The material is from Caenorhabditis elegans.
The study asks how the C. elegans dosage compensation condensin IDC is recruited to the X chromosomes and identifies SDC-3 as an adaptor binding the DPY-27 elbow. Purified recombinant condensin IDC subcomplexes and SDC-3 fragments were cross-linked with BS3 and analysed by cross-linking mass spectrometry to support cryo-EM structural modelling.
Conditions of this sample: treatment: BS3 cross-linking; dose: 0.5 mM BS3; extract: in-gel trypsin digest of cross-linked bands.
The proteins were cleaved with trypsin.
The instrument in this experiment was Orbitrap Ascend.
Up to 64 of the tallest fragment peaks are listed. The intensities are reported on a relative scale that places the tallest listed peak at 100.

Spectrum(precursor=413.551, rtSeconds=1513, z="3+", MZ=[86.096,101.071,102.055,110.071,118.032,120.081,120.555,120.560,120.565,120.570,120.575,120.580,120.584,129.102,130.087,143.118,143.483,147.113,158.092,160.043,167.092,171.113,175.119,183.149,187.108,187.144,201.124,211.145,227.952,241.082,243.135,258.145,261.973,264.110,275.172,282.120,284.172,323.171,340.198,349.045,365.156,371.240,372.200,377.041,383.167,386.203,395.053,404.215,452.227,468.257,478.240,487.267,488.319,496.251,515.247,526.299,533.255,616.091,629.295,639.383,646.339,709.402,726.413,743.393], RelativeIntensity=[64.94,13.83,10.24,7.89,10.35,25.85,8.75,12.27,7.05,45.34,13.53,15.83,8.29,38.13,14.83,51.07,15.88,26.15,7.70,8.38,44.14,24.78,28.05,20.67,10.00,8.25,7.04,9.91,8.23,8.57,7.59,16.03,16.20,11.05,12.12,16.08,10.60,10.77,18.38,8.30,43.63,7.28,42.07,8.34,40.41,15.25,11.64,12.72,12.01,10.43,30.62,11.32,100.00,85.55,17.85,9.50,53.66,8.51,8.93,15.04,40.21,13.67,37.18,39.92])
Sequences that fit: {"[+57.0215]-HSTLPLEEQK": "55%", "H[+57.0215]STLPLEEQK": "20%", "something unlisted": "25%"}
Precursor neutral mass: 1237.631 Da
Fragment assignments for the leading candidate: y1+ +K at 147.113; y2+ +Q at 275.172; y3+ +E at 404.215; y4+ +E at 533.255; y5+ +L at 646.339; y6+ +P at 743.393; y6++ at 372.200; b2+ +[+57.0215]-HS at 282.120; b3+ +T at 383.167; b4+ +L at 496.251; y1-H2O+ at 129.102; y1-NH3+ at 130.087; y2-NH3+ at 258.145; y3-H2O+ at 386.203; y4-H2O+ at 515.247; b2-H2O+ at 264.110; b3-H2O+ at 365.156; b4-H2O+ at 478.240; a1+ at 167.092; a4+ at 468.257; int LP-CO at 183.149; int LP at 211.145; int LE at 243.135; immonium L/I at 86.096; immonium Q at 101.071; immonium E at 102.055; immonium H at 110.071